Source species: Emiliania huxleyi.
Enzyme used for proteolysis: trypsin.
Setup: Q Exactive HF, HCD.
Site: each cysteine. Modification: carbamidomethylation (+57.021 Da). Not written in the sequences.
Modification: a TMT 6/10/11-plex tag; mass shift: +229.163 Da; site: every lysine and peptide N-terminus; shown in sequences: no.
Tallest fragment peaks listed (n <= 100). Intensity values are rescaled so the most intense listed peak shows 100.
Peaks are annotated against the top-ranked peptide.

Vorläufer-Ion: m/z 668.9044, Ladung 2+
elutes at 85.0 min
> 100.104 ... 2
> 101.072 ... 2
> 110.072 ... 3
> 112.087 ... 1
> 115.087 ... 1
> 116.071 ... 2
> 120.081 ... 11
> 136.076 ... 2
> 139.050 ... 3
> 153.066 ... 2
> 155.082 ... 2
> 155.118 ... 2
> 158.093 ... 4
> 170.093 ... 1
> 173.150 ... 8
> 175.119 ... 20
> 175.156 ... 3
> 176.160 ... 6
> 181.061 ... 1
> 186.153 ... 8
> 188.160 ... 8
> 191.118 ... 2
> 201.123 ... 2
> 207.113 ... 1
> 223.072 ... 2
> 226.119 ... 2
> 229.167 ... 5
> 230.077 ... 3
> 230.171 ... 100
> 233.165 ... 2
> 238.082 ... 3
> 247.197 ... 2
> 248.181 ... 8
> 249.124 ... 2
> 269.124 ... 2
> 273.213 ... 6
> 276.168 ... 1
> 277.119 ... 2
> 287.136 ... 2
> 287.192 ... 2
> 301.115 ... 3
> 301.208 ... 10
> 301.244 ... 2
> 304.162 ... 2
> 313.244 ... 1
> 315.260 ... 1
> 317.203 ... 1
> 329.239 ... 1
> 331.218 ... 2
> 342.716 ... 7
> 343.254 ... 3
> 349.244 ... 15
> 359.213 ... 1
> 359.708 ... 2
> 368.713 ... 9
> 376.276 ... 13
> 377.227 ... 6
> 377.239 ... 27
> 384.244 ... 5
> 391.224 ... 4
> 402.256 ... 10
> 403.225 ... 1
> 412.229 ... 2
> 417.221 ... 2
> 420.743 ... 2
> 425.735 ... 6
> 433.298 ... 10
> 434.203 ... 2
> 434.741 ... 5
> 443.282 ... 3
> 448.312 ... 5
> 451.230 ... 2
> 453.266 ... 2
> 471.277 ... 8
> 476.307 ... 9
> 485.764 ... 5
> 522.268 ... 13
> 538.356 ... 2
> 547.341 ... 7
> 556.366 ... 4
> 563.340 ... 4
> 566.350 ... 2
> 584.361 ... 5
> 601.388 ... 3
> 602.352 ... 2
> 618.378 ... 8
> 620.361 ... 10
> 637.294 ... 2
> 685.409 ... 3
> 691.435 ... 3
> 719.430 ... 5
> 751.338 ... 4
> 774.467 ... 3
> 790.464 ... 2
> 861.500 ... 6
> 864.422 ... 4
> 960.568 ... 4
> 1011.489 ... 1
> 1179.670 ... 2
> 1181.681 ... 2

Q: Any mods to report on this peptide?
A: No, there is none to report.

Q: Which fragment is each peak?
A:
376.276	y1 +K
433.298	y2 +G
547.341	y3 +N
618.378	y4 +A
774.467	y6 +GV
861.500	y7 +S
960.568	y8 +V
377.239	b1 +F
476.307	b2 +V
563.340	b3 +S
620.361	b4 +G
719.430	b5 +V
790.464	b6 +A
602.352	b4-H2O
349.244	a1
448.312	a2
691.435	a5
120.081	imm(F)
230.171	whole tag

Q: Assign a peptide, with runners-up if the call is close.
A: FVSGVANGK
Assignment confidence: 0.99
Close rivals: -